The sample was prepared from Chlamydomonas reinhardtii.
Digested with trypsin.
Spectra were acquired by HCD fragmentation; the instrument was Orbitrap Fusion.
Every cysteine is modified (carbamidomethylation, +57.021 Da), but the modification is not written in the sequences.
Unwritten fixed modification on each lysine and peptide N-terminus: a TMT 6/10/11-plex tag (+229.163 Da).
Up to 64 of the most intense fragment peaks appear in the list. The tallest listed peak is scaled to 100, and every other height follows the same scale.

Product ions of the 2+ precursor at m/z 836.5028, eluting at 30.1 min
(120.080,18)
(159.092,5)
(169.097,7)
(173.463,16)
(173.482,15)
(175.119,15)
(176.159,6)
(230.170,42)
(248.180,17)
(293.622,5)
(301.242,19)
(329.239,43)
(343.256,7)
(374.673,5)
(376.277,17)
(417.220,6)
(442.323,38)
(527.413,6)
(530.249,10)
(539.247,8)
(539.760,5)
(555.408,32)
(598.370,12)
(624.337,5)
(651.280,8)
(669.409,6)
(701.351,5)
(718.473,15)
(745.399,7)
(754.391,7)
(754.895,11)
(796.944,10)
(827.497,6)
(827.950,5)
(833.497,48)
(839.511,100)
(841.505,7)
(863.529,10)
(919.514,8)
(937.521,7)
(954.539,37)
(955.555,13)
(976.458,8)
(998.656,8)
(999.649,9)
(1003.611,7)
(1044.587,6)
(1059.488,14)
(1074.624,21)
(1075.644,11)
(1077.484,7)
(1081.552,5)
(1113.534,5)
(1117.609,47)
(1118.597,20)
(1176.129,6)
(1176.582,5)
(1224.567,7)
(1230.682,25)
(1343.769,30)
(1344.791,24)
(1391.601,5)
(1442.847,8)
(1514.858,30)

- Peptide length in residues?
  14 amino acid residues.

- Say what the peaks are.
  169.097 internal-AP | 175.119 y1 | 230.170 whole tag | 301.242 a1 | 329.239 b1 | 442.323 b2 | 527.413 a3 | 555.408 b3 | 598.370 y6 | 669.409 y7 | 718.473 b4 | 827.497 p-H2O^2+ | 833.497 b5 | 839.511 y9 | 937.521 y10-NH3 | 954.539 y10 | 1003.611 b7 | 1117.609 y11 | 1230.682 y12 | 1343.769 y13

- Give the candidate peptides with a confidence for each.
  VIIYN[Deamidated]GLAPAVVGR - 99%